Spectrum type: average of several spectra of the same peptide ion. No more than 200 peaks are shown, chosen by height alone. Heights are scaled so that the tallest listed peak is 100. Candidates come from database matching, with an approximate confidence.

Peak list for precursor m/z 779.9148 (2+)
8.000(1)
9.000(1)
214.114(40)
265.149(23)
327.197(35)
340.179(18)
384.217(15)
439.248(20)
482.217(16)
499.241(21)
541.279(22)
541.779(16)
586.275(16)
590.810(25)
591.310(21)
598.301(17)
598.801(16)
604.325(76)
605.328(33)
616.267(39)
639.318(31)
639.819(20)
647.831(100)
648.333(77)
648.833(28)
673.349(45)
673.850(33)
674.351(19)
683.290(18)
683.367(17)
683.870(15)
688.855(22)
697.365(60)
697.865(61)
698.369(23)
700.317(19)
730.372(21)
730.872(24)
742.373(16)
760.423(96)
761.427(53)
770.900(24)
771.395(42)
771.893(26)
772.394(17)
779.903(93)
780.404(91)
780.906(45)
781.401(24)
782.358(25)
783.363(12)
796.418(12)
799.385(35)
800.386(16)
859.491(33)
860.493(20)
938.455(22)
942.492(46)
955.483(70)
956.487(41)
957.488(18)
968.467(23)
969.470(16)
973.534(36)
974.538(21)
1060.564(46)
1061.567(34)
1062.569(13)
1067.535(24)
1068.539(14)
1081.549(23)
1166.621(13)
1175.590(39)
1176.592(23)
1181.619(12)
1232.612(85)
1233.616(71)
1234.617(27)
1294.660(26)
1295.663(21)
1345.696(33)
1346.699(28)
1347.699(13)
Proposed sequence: VNLGDSNVRPLEVF - high, 99%
Chemical formula: C69H111N19O22 | Share of listed intensity explained: 85% | Backbone bonds with an ion: 11 of 13 | Residues whose order the peaks leave open: P10-E12
Explained peaks: 214.114 -> b2, 265.149 -> y2, 327.197 -> b3, 340.179 -> internal PLE, 384.217 -> b4, 439.248 -> internal PLEV, 482.217 -> b5-NH3, 499.241 -> b5, 586.275 -> b6, 604.325 -> y5, 605.328 -> y5 isotope, 639.318 -> b12-NH3++, 639.819 -> b12-NH3++ isotope, 647.831 -> b12++, 648.333 -> b12++ isotope, 648.833 -> b12++ 2nd isotope, 673.349 -> y12++, 673.850 -> y12++ isotope, 674.351 -> y12++ 2nd isotope, 683.290 -> b7-NH3, 688.855 -> b13-NH3++, 697.365 -> b13++, 697.865 -> b13++ isotope, 698.369 -> b13++ 2nd isotope, 700.317 -> b7, 730.372 -> y13++, 730.872 -> y13++ isotope, 760.423 -> y6, 761.427 -> y6 isotope, 770.900 -> parent-H2O++, 771.395 -> parent-NH3++, 771.893 -> parent-NH3++ isotope, 772.394 -> parent-NH3++ 2nd isotope, 779.903 -> parent++, 780.404 -> parent++ isotope, 780.906 -> parent++ 2nd isotope, 781.401 -> parent++ 3rd isotope, 782.358 -> b8-NH3, 783.363 -> b8-NH3 isotope, 799.385 -> b8, 800.386 -> b8 isotope, 859.491 -> y7, 860.493 -> y7 isotope, 938.455 -> b9-NH3, 955.483 -> b9, 956.487 -> b9 isotope, 957.488 -> b9 2nd isotope, 973.534 -> y8, 974.538 -> y8 isotope, 1060.564 -> y9, 1061.567 -> y9 isotope, 1062.569 -> y9 2nd isotope, 1175.590 -> y10, 1176.592 -> y10 isotope, 1232.612 -> y11, 1233.616 -> y11 isotope, 1234.617 -> y11 2nd isotope, 1294.660 -> b12, 1295.663 -> b12 isotope, 1345.696 -> y12, 1346.699 -> y12 isotope, 1347.699 -> y12 2nd isotope

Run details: Organism: Zea mays. MS/MS fragmentation: CID.